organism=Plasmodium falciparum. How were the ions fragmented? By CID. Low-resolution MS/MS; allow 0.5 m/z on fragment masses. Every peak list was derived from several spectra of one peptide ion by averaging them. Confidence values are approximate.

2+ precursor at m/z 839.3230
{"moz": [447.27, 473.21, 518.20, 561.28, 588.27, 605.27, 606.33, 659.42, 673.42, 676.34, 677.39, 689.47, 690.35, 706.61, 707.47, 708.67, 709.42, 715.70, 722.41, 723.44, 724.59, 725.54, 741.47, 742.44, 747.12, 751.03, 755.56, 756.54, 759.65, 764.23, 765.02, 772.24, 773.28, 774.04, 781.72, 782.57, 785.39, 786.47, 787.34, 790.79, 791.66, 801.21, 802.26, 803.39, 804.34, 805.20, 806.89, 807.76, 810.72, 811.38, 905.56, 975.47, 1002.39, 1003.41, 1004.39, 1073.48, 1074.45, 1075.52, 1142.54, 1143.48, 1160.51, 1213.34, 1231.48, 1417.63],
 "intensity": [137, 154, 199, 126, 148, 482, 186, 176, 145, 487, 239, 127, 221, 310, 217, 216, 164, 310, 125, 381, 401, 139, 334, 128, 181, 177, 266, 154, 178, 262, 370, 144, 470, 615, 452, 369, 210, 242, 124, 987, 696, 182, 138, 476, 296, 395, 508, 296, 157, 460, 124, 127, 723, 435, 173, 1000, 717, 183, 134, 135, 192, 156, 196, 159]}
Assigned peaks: 447.27 -> y4; 518.20 -> y5 +A; 605.27 -> y6 +S; 676.34 -> y7 +A; 1002.39 -> b9; 1073.48 -> b10 +A; 1160.51 -> b11 +S; 1231.48 -> b12 +A; 673.42 -> b13^2+ +N; 588.27 -> y6-NH3; 722.41 -> b7-H2O; 741.47 -> b8-H3PO4; 975.47 -> b10-H3PO4; 1142.54 -> b11-H2O; 1213.34 -> b12-H2O; 724.59 -> b15-H3PO4^2+; 790.79 -> p-H3PO4^2+; 606.33 -> y6 iso1; 677.39 -> y7 iso1; 742.44 -> b8-H3PO4 iso1; 1003.41 -> b9 iso1; 1074.45 -> b10 iso1
Proposed sequence: SHSSSSS[+79.9663]VYASANAEN (0.20); SHSSSSSVY[+79.9663]ASANAEN (0.20); SHSSS[+79.9663]SSVYASANAEN (0.15); SHSS[+79.9663]SSSVYASANAEN (0.15)
The doubt is over which residue is modified.